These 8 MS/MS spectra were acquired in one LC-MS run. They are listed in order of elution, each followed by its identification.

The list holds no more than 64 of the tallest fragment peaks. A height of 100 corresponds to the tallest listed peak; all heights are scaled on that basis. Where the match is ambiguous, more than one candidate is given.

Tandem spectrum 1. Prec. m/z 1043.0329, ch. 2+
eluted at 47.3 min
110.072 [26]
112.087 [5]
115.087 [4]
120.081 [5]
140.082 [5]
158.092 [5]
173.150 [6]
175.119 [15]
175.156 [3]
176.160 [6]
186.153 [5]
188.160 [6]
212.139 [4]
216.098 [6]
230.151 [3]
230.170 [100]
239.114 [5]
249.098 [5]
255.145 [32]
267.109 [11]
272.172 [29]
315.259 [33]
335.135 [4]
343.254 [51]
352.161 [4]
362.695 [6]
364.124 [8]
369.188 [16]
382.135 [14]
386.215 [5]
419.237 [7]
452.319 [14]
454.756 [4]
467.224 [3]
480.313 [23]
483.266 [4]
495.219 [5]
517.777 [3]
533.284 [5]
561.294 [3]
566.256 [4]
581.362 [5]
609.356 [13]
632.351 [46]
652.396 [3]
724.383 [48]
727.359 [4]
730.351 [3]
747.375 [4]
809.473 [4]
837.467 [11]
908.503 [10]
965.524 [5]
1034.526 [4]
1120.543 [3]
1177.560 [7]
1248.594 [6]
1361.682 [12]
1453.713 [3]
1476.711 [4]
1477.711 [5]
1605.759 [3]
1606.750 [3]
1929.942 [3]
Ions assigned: y1 +R = 175.119 | y2 +P = 272.172 | y3 +N = 386.215 | y4 +F = 533.284 | y5 +V = 632.351 | y6 +D = 747.375 | y10 = 1120.543 | y11 +G = 1177.560 | y12 +A = 1248.594 | y13 +L = 1361.682 | y14 +D = 1476.711 | y15 +E = 1605.759 | b1 +[TMT6plex]-L = 343.254 | b2 +H = 480.313 | b3 +E = 609.356 | b4 +D = 724.383 | b5 +L = 837.467 | b6 +A = 908.503 | b7 +G = 965.524 | b12 = 1453.713 | b12++ = 727.359 | y1-NH3 = 158.092 | y2-NH3 = 255.145 | y3-NH3 = 369.188 | y6-NH3 = 730.351 | b8-H2O++ = 517.777 | b9-H2O++ = 561.294 | a1 = 315.259 | a2 = 452.319 | a3 = 581.362 | a5 = 809.473 | precursor-NH3++ = 1034.526 | SQ internal = 216.098 | HE-CO internal = 239.114 | HE-H2O internal = 249.098 | HE internal = 267.109 | HED-H2O internal = 364.124 | HED internal = 382.135 | HEDL internal = 495.219 | Imm-H = 110.072 | Imm-R-NH3 = 112.087 | Imm-F = 120.081 | whole tag = 230.170 | y14 iso1 = 1477.711 | y15 iso1 = 1606.750
Putative IDs:
- [TMT6plex]-LHEDLAGSSQADVFNPR - secure, 99%

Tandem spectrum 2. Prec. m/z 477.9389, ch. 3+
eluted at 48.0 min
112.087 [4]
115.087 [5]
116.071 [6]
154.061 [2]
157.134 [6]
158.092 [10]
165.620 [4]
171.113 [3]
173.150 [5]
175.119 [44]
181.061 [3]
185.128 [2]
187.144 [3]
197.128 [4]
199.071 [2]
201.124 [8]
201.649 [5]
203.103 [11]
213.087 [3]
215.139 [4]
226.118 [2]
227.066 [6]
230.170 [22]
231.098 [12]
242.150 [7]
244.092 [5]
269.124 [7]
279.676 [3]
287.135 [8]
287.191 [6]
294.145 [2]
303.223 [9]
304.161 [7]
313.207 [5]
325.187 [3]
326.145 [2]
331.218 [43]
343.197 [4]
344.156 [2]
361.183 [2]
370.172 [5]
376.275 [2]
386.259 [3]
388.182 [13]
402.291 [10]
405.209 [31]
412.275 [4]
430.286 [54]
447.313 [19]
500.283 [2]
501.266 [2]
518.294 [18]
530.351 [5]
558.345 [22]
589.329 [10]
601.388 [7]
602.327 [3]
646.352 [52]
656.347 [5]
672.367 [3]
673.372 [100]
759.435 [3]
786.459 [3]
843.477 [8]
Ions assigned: y1 +R = 175.119 | y2 +E = 304.161 | y3 +T = 405.209 | y4 +I = 518.294 | y5 +A = 589.329 | y6 +G = 646.352 | y7 +L = 759.435 | b1 +[TMT6plex]-T = 331.218 | b2 +V = 430.286 | b3 +Q = 558.345 | b4 +D = 673.372 | b5 +L = 786.459 | b6 +G = 843.477 | y1-NH3 = 158.092 | y2-NH3 = 287.135 | y3-NH3 = 388.182 | y4-H2O = 500.283 | y4-NH3 = 501.266 | b2-H2O = 412.275 | b4-NH3 = 656.347 | a1 = 303.223 | a2 = 402.291 | a3 = 530.351 | AI-CO internal = 157.134 | LG internal = 171.113 | AI internal = 185.128 | IT-CO internal = 187.144 | IT-H2O internal = 197.128 | TE-CO internal = 203.103 | TE-H2O internal = 213.087 | IT internal = 215.139 | TE internal = 231.098 | LGA internal = 242.150 | QD internal = 244.092 | GAIT internal = 343.197 | Imm-R-NH3 = 112.087 | whole tag = 230.170
Putative IDs:
- [TMT6plex]-TVQDLGAITER - secure, 99%

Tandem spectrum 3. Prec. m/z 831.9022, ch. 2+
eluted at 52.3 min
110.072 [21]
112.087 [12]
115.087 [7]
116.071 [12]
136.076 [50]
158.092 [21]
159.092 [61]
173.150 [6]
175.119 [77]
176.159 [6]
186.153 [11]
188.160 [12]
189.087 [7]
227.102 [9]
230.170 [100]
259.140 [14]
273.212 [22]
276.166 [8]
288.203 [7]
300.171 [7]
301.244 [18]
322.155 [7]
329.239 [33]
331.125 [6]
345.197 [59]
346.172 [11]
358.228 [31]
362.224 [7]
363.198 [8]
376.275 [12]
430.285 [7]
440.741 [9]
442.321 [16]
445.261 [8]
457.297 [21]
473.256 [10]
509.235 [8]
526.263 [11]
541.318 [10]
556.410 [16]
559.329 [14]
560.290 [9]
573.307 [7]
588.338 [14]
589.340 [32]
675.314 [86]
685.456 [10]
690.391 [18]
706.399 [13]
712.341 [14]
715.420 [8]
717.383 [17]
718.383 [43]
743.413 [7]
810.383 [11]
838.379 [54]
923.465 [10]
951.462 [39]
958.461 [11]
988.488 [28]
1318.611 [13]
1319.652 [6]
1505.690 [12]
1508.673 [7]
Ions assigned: y1 +R = 175.119 | y2 +T = 276.166 | y3 +S = 363.198 | y4 +Y = 526.263 | y5 +W = 712.341 | y7 +YL = 988.488 | y10 +QSD = 1318.611 | b1 +[TMT6plex]-D = 345.197 | b2 +Q = 473.256 | b3 +S = 560.290 | b4 +D = 675.314 | b5 +Y = 838.379 | b6 +L = 951.462 | y1-NH3 = 158.092 | y2-NH3 = 259.140 | y3-NH3 = 346.172 | y4-NH3 = 509.235 | a2 = 445.261 | a5 = 810.383 | a6 = 923.465 | ST internal = 189.087 | LW internal = 300.171 | QSD internal = 331.125 | Imm-R-NH3 = 112.087 | Imm-Y = 136.076 | Imm-W = 159.092 | whole tag = 230.170
Putative IDs:
- [TMT6plex]-DQSDYLWYSTR - secure, 99%
Probably co-isolated: [TMT6plex]-DLTFPGSAQEVDR, charge 2, m/z 832.43; its peaks: b3 = 559.329 | b4 = 706.399 | y9 = 958.461 | y12 = 1319.652

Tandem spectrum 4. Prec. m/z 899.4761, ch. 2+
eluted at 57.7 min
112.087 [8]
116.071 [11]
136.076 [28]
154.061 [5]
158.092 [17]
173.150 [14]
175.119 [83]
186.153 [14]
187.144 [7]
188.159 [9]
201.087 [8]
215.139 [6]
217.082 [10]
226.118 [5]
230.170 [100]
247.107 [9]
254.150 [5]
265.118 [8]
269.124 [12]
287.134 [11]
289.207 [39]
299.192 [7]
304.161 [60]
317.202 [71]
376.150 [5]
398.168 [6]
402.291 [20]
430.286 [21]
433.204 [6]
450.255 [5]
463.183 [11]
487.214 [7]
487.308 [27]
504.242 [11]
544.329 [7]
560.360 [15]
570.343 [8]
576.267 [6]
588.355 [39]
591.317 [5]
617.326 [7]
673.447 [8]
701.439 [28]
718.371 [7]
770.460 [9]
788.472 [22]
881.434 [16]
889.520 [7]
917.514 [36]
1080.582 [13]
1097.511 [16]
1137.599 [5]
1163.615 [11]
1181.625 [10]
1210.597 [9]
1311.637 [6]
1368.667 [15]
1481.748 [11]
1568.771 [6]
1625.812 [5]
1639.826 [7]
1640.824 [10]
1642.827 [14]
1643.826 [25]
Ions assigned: y1 +R = 175.119 | y2 +E = 304.161 | y3 +E = 433.204 | y4 +A = 504.242 | y5 +I = 617.326 | y6 +T = 718.371 | y7 +Y = 881.434 | y9 +SE = 1097.511 | y10 +L = 1210.597 | y11 +T = 1311.637 | y12 +G = 1368.667 | y13 +L = 1481.748 | b1 +[TMT6plex]-S = 317.202 | b2 +L = 430.286 | b3 +G = 487.308 | b4 +T = 588.355 | b5 +L = 701.439 | b6 +S = 788.472 | b7 +E = 917.514 | b8 +Y = 1080.582 | b9 +T = 1181.625 | y1-NH3 = 158.092 | y2-NH3 = 287.134 | y4-NH3 = 487.214 | b4-H2O = 570.343 | b6-H2O = 770.460 | b9-H2O = 1163.615 | a1 = 289.207 | a2 = 402.291 | a4 = 560.360 | a5 = 673.447 | a7 = 889.520 | TL-CO internal = 187.144 | AE internal = 201.087 | TL internal = 215.139 | SE internal = 217.082 | YT-H2O internal = 247.107 | YT internal = 265.118 | Imm-R-NH3 = 112.087 | Imm-Y = 136.076 | whole tag = 230.170
Putative IDs:
- [TMT6plex]-SLGTLSEYTIAEER - secure, 99%

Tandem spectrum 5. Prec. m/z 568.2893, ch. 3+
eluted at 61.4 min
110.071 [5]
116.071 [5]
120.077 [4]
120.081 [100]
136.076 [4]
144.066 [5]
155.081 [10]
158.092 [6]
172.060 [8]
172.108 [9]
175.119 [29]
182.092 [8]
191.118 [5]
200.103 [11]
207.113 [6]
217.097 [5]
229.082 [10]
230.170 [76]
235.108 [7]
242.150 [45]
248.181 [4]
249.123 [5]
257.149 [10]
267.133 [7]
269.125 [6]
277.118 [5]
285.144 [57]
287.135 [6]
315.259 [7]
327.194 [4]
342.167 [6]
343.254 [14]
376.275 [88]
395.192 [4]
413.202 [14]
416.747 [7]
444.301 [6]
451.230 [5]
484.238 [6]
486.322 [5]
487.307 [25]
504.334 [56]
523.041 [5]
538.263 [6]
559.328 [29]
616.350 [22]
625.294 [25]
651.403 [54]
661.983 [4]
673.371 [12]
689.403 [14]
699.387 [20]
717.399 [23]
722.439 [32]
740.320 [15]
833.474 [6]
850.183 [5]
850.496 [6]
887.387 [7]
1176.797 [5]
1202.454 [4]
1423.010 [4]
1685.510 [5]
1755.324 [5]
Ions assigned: y1 +R = 175.119 | y3 +FE = 451.230 | y4 +S = 538.263 | y5 +S = 625.294 | y6 +D = 740.320 | y7 +F = 887.387 | b1 +[TMT6plex]-L = 343.254 | b2 +T = 444.301 | b3 +D = 559.328 | b4 +G = 616.350 | b5 +T = 717.399 | y1-NH3 = 158.092 | y2-NH3 = 287.135 | b5-H2O = 699.387 | a1 = 315.259 | a5 = 689.403 | Imm-F = 120.081 | whole tag = 230.170
Putative IDs:
- [TMT6plex]-LTDGTVFDSSFER - secure, 99%

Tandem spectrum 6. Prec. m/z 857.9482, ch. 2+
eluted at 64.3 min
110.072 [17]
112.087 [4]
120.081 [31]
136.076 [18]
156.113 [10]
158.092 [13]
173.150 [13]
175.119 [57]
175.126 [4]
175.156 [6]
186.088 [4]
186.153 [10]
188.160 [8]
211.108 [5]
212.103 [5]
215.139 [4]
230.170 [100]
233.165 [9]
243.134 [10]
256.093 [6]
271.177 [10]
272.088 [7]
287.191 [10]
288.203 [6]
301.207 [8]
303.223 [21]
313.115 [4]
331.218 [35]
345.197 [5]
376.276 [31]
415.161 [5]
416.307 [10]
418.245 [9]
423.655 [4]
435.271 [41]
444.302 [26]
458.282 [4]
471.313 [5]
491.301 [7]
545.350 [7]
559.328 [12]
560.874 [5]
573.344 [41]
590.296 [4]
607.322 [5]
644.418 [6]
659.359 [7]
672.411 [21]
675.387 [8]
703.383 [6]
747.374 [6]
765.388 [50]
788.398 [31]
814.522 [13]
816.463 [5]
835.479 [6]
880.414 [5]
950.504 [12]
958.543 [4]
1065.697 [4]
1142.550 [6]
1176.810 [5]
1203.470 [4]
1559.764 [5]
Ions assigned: y1 +R = 175.119 | y2 +L = 288.203 | y3 +F = 435.271 | y5 +GD = 607.322 | y7 +GT = 765.388 | y8 +D = 880.414 | y10 +VY = 1142.550 | b1 +[TMT6plex]-T = 331.218 | b2 +L = 444.302 | b3 +E = 573.344 | b4 +V = 672.411 | b5 +Y = 835.479 | b6 +D = 950.504 | y1-NH3 = 158.092 | y2-NH3 = 271.177 | y3-NH3 = 418.245 | y5-NH3 = 590.296 | y7-H2O = 747.374 | a1 = 303.223 | a2 = 416.307 | a3 = 545.350 | a4 = 644.418 | LE-CO internal = 215.139 | LE internal = 243.134 | Imm-R-NH3 = 112.087 | Imm-F = 120.081 | Imm-Y = 136.076 | whole tag = 230.170
Putative IDs:
- [TMT6plex]-TLEVYDGTGDFLR - secure, 99%

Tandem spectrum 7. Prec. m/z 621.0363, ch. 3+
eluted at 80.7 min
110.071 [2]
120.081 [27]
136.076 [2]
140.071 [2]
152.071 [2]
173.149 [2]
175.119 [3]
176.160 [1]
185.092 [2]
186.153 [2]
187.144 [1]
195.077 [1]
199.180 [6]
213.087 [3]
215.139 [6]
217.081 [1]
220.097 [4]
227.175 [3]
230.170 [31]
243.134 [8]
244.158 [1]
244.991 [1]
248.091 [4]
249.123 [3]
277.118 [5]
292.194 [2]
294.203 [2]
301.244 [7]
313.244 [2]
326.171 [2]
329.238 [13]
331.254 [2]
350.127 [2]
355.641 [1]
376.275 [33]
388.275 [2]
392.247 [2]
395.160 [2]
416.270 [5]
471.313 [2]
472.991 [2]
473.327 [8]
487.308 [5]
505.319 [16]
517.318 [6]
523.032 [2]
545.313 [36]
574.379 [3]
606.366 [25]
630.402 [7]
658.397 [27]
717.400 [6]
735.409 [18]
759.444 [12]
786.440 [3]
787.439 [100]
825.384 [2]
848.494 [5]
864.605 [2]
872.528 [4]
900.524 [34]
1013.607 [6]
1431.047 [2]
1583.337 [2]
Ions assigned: y1 +K[TMT6plex] = 376.275 | y2 +E = 505.319 | y3 +T = 606.366 | y4 +E = 735.409 | y5 +L = 848.494 | b1 +[TMT6plex]-V = 329.238 | b2 +S = 416.270 | b3 +E = 545.313 | b4 +L = 658.397 | b5 +E = 787.439 | b6 +L = 900.524 | b7 +L = 1013.607 | y2-H2O = 487.308 | y2-H2O++ = 244.158 | y4-H2O = 717.400 | a1 = 301.244 | a2 = 388.275 | a3 = 517.318 | a4 = 630.402 | a5 = 759.444 | a6 = 872.528 | LL-CO internal = 199.180 | EL-CO internal = 215.139 | SE internal = 217.081 | LL internal = 227.175 | EL internal = 243.134 | whole tag = 230.170
Putative IDs:
- [TMT6plex]-VSELELLLETEK[TMT6plex] - secure, 99%

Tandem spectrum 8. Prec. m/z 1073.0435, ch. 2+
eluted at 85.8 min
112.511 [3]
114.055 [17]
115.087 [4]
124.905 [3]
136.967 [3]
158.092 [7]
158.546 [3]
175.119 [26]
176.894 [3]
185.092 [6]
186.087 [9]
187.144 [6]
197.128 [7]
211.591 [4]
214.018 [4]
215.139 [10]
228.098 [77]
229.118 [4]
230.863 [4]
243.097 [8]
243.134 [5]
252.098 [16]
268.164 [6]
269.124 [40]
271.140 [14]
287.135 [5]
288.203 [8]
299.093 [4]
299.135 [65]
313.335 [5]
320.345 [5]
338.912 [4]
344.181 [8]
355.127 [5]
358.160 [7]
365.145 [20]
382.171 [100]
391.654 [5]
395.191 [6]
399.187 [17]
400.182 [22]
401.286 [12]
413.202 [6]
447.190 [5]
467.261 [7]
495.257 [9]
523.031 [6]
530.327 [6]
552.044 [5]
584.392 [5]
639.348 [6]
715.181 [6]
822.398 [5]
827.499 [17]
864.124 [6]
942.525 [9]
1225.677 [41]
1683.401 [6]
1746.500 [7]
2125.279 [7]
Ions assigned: y1 +R = 175.119 | y2 +L = 288.203 | y3 +L = 401.286 | y4 +E = 530.327 | b1 +[Acetyl]-A = 114.055 | b2 +N = 228.098 | b3 +A = 299.135 | b4 +T = 400.182 | y1-NH3 = 158.092 | y7-CH4SO = 827.499 | y8-CH4SO = 942.525 | y11-CH4SO = 1225.677 | b4-H2O = 382.171 | b5-H2O = 495.257 | a3 = 271.140 | PS internal = 185.092 | NA internal = 186.087 | TL-CO internal = 187.144 | VP internal = 197.128 | TL internal = 215.139 | DL internal = 229.118 | LE internal = 243.134 | NAT-H2O internal = 269.124 | NAT internal = 287.135 | TLE internal = 344.181 | LED internal = 358.160 | DVPS internal = 399.187
Putative IDs:
- [Acetyl]-ANATLEDVPSVDLM[Oxidation]TELLR - probable, 90%

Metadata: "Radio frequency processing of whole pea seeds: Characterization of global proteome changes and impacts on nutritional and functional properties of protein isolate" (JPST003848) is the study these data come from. Sample from Lathyrus oleraceus subsp. oleraceus. Sample details: material: seed protein isolate. Enzyme: trypsin. Mass spectrometer: Q Exactive. Fragmentation method: HCD.